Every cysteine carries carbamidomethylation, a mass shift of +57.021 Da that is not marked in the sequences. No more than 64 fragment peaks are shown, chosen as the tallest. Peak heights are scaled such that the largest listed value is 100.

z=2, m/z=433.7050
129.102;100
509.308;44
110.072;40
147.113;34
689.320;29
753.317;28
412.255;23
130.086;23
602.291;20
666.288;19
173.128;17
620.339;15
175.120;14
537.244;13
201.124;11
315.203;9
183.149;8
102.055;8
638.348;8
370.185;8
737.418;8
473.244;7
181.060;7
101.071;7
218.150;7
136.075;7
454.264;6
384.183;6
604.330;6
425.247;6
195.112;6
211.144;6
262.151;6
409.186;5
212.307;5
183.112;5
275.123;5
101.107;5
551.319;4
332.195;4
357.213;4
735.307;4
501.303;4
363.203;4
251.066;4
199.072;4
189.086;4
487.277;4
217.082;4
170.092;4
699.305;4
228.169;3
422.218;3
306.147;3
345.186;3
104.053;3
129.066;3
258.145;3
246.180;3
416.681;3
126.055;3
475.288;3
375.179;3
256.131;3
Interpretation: LSEQM(ox)SR
Confidence in the match: very high, 99%
Mods: oxidation on M5
Molecular formula: C33H59N11O14S
Calculated mass: 865.3964 Da
Precursor mass error: -1.1 ppm
Bond coverage: 6 of 6
Protein's organism: Mus musculus
Precursor neutral mass: 865.395 Da
Ion assignments:
| m/z | ion |
|---|---|
| 101.071 | immonium Q |
| 102.055 | immonium E |
| 104.053 | immonium M |
| 173.128 | a_2+ |
| 175.120 | y_1+ |
| 183.112 | b_2-H2O+ |
| 201.124 | b_2+ |
| 262.151 | y_2+ |
| 345.186 | y_3-CH4SO+ |
| 409.186 | y_3+ |
| 473.244 | y_4-CH4SO+ |
| 537.244 | y_4+ |
| 602.291 | y_5-CH4SO+ |
| 666.288 | y_5+ |
| 689.320 | y_6-CH4SO+ |
| 735.307 | y_6-H2O+ |
| 753.317 | y_6+ |
Probably co-isolated: KVEPPPAK [z=2] - y_1+ 147.113, y_2+ 218.150, b_2+ 228.169, y_3+ 315.203, b_3+ 357.213, y_4+ 412.255, b_4+ 454.264, y_5+ 509.308, b_5+ 551.319, y_6+ 638.348, y_7+ 737.418

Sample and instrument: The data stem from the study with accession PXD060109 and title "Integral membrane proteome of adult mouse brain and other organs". Sample from Mus musculus. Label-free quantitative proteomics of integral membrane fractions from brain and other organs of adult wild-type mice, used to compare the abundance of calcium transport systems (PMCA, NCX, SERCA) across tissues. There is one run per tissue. Conditions of this sample: genotype: wild type; material: skeletal muscle; extract: integral membrane fraction (carbonate-extracted); time: adult. Protease: trypsin.